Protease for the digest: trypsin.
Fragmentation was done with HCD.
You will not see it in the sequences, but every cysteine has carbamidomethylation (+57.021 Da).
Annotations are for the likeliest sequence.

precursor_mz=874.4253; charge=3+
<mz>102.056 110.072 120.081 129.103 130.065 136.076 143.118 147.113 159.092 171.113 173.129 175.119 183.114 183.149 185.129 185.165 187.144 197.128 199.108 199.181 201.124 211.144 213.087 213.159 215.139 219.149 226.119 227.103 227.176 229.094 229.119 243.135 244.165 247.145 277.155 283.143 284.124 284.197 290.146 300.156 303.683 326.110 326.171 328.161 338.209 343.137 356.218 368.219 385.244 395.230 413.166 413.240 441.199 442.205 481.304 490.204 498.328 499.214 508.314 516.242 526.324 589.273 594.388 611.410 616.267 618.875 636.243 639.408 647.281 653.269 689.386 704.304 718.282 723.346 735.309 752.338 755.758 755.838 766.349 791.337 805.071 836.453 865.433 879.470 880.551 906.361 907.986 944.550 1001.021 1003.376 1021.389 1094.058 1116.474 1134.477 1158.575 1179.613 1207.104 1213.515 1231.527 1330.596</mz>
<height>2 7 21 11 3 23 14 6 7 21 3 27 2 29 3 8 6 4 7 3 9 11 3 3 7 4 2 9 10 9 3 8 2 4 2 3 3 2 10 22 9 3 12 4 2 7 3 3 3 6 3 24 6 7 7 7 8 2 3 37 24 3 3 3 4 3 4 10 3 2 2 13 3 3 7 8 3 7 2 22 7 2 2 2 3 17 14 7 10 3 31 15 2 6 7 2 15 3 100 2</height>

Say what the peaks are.
y1+ +R	175.119
y2+ +D	290.146
y4+ +PE	516.242
y5+ +M	647.281
y6+ +G	704.304
y7+ +S	791.337
y8+ +D	906.361
y9+ +D	1021.389
y10+ +I	1134.477
y11+ +P	1231.527
y11++	616.267
y12+ +V	1330.596
b2+ +GL	171.113
b3+ +E	300.156
b4+ +L	413.240
b5+ +L	526.324
b6+ +I	639.408
y4-NH3+	499.214
y9-H2O+	1003.376
y11-H2O+	1213.515
b4-H2O+	395.230
b5-H2O+	508.314
a2+	143.118
a4+	385.244
a5+	498.328
a6+	611.410
int(PI-CO)	183.149
int(VP)	197.128
int(PE-CO)	199.108
int(LL-CO)	199.181
int(ID-CO)	201.124
int(PI)	211.144
int(LE-CO)	215.139
int(PE)	227.103
int(LL)	227.176
int(NN)	229.094
int(ID)	229.119
int(LE)	243.135
int(IY)	277.155
int(PID)	326.171
int(NNV)	328.161
int(LEL-H2O)	338.209
int(NNN)	343.137
int(LEL)	356.218
int(PIDD)	441.199
int(NNNV)	442.205
int(FNNN)	490.204
E immonium	102.056
F immonium	120.081
Y immonium	136.076

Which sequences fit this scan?
- GLELLIYFNNNVPIDDSGMPEDR [very strong]

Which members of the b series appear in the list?
b2, b3, b4, b5 and b6.

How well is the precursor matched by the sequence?
Error +2.3 ppm vs. calculated m/z 874.4232.